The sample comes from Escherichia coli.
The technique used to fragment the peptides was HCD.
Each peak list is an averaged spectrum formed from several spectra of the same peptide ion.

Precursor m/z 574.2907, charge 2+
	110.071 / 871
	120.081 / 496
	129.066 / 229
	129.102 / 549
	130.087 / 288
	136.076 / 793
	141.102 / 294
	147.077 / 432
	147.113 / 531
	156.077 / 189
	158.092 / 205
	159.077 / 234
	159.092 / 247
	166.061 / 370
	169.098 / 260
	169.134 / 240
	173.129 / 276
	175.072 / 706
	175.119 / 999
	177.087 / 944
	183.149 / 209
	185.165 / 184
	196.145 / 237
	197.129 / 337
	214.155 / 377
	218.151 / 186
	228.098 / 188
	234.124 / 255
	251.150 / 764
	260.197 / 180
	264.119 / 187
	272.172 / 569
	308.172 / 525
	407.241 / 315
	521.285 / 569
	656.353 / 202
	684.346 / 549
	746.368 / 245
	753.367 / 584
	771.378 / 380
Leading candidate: IHGVNYSISSA - confident
Modifications: none
Theoretical neutral mass: 1146.5669 Da
Explained intensity: 50%
Protein match: 3-oxoacyl-[acyl-carrier-protein] synthase 1 (fabB, P0A953)
Residues the ladder does not order: I1-H2, S10-A11
Ion assignments:
	110.071 / 871 H immonium
	120.081 / 496 ?
	129.066 / 229 ?
	129.102 / 549 ?
	130.087 / 288 ?
	136.076 / 793 Y immonium
	141.102 / 294 ?
	147.077 / 432 internal-SS-CO
	147.113 / 531 ?
	156.077 / 189 ?
	158.092 / 205 ?
	159.077 / 234 y2-H2O
	159.092 / 247 ?
	166.061 / 370 ?
	169.098 / 260 ?
	169.134 / 240 ?
	173.129 / 276 ?
	175.072 / 706 internal-SS
	175.119 / 999 ?
	177.087 / 944 y2
	183.149 / 209 ?
	185.165 / 184 ?
	196.145 / 237 ?
	197.129 / 337 ?
	214.155 / 377 ?
	218.151 / 186 ?
	228.098 / 188 ?
	234.124 / 255 ?
	251.150 / 764 b2
	260.197 / 180 ?
	264.119 / 187 y3
	272.172 / 569 ?
	308.172 / 525 b3
	407.241 / 315 b4
	521.285 / 569 b5
	656.353 / 202 a6
	684.346 / 549 b6
	746.368 / 245 ?
	753.367 / 584 b7-H2O
	771.378 / 380 b7